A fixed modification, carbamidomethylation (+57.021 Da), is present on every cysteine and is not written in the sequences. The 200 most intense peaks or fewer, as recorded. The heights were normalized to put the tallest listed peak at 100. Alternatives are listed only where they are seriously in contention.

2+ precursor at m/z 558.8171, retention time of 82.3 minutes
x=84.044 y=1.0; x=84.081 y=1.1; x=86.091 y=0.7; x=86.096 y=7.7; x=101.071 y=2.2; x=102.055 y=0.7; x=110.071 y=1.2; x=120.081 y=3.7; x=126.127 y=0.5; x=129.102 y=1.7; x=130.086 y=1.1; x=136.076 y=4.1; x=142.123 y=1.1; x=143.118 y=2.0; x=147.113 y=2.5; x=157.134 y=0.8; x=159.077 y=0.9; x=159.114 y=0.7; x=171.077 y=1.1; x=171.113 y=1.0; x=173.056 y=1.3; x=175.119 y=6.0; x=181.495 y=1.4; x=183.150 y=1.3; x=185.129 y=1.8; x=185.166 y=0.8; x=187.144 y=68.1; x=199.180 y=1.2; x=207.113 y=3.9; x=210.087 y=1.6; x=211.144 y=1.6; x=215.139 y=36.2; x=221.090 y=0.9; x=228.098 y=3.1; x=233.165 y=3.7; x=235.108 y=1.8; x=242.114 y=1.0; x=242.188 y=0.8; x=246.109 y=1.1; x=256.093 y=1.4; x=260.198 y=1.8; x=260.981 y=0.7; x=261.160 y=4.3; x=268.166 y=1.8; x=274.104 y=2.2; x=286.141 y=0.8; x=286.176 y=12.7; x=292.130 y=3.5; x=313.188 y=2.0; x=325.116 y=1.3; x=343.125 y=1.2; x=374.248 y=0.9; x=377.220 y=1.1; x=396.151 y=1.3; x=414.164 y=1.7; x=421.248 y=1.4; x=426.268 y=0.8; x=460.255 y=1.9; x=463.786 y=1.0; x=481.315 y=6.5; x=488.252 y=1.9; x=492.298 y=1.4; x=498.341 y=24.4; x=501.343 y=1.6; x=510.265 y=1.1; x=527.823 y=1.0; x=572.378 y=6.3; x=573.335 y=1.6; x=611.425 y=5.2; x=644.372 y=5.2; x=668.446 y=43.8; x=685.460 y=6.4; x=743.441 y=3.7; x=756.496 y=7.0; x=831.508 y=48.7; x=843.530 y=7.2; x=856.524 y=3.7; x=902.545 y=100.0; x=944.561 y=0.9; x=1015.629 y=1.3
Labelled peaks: 147.11 [y1+ +K]; 260.20 [y2+ +L]; 501.34 [y4+ +QL]; 572.38 [y5+ +A]; 685.46 [y6+ +L]; 756.50 [y7+ +A]; 843.53 [y8+ +S]; 173.06 [b2+ +DG]; 274.10 [b3+ +T]; 129.10 [y1-H2O+]; 130.09 [y1-NH3+]; 242.19 [y2-H2O+]; 463.79 [y9-H2O++]; 492.30 [y10-H2O++]; 256.09 [b3-H2O+]; 343.13 [b4-H2O+]; 414.16 [b5-H2O+]; 246.11 [a3+]; 84.04 [Q-NH3 immonium]; 84.08 [K-NH3 immonium]; 86.10 [L/I immonium]; 101.07 [Q immonium]
ID: DGTSALAQLLK
Confidence: secure
Other possibilities: none
PTMs: none
Molecular formula: C48H85N13O17
Precursor mass error: +0.9 ppm
Share of listed intensity explained: 12%
From protein: Uncharacterized protein (TGME49_209500, S8GKG9)
Residues: 2324-2334
Measured neutral mass: 1115.620 Da
Order not shown by the fragments: D1-G2, Q8-L9
Looks chimeric with: TLAYGLPLIR (2+), giving 175.12 [y1+]; 215.14 [b2+]; 286.18 [b3+]; 498.34 [y4+]; 611.43 [y5+]; 668.45 [y6+]; 831.51 [y7+]; 902.55 [y8+]; 1015.63 [y9+]

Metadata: Biological source: Toxoplasma gondii ME49. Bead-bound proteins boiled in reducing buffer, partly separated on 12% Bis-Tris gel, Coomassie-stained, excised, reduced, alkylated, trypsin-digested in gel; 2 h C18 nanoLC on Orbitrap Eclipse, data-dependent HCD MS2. Experimental condition: strain: ME49; extract: in-gel tryptic digest. Protease for the digest: trypsin. Instrument for these spectra: Orbitrap Eclipse.